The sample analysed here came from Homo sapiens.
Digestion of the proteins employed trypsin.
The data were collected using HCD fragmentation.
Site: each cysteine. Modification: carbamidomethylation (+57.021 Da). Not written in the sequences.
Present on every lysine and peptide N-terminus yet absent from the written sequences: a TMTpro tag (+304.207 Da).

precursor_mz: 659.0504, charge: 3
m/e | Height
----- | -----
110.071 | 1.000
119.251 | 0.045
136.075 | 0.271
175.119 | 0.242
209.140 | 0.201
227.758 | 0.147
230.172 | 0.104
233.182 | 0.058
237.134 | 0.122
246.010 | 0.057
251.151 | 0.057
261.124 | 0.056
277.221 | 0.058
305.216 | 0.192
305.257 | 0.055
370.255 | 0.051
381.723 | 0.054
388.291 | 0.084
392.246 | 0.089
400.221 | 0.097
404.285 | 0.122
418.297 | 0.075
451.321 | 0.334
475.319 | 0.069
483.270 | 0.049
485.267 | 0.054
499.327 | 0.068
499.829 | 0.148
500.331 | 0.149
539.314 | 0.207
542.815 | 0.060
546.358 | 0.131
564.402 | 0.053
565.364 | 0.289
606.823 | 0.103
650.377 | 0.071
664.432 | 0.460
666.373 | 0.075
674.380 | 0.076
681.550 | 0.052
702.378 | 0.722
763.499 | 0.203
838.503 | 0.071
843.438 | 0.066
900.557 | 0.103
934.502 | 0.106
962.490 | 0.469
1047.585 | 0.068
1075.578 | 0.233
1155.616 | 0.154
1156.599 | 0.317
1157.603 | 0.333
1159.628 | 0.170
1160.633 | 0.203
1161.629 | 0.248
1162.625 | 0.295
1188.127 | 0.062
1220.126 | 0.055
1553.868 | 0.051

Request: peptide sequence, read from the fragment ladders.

For the precursor at m/z 659.0504 in charge state 3+, the neutral mass is 1974.129 Da.

In the y series, reading runs from the C-terminus and begins at water plus a proton (19.018):
y1 451.321: +432.303 = K(+304.21)
y2 565.364: +114.043 = N
y3 664.432: +99.068 = V
y4 763.499: +99.067 = V
y5 900.557: +137.058 = H
Last y ion to MH+: 1074.58 = a gap (residues unknown)

b series | from N-terminus | start H+ (1.007):
b1 392.246: +391.239 = S with the terminal +304.21
b2 539.314: +147.068 = F
b3 702.378: +163.064 = Y
b5 962.490: +260.112 = tentatively L/I + M(+15.99), or P + Y, order unknown
b6 1075.578: +113.088 = L/I

These singly charged ions give only part of the sequence: SFY[gap 260.112]LHVVNK. Read L as L or I.

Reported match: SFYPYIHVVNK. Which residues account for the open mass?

PY accounts for the 260.112 gap (calc. 260.116).
Calculated mass 1974.122 Da; observed 1974.129 Da.

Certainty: 99%
Explained peaks: immonium H at 110.071, immonium Y at 136.075, int HV-CO at 209.140, int HV at 237.134, int IH at 251.151, int YP at 261.124, cleaved tag at 305.216, b1+ at 392.246, y1+ at 451.321, b2+ at 539.314, y2+ at 565.364, b7++ at 606.823, y3+ at 664.432, a3+ at 674.380, b3+ at 702.378, y4+ at 763.499, y5+ at 900.557, a5+ at 934.502, b5+ at 962.490, a6+ at 1047.585, b6+ at 1075.578